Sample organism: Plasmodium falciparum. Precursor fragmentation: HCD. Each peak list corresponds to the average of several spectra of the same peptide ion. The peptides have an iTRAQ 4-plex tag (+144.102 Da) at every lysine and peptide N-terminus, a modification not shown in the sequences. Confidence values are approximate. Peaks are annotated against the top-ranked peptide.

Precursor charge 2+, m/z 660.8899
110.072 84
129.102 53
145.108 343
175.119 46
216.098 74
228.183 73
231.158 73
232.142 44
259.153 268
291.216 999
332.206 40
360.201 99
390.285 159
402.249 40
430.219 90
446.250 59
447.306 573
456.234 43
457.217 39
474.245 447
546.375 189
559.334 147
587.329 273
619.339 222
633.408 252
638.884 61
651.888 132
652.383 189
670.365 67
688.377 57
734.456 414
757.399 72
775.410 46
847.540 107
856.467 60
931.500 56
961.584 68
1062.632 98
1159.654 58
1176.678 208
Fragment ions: 145.108 is whole tag | 216.098 is int(TN) | 231.158 is a1 | 259.153 is b1 | 291.216 is y1 | 332.206 is a2 | 360.201 is b2 | 390.285 is y2 | 446.250 is a3 | 447.306 is y3 | 456.234 is b3-H2O | 457.217 is b3-NH3 | 474.245 is b3 | 546.375 is y4 | 559.334 is a4 | 587.329 is b4 | 633.408 is y5 | 651.888 is precursor-H2O^2+ | 652.383 is precursor-NH3^2+ | 670.365 is b5-H2O | 688.377 is b5 | 734.456 is y6 | 757.399 is b6-H2O | 775.410 is b6 | 847.540 is y7 | 856.467 is b7-H2O | 931.500 is b8 | 961.584 is y8 | 1062.632 is y9
Ranking:
1. NTNITSVGVK 0.99
Elemental formula: C51[13C]6H101N15[15N]2O18; Theoretical neutral mass: 1319.7652 Da; Order not shown by the fragments: none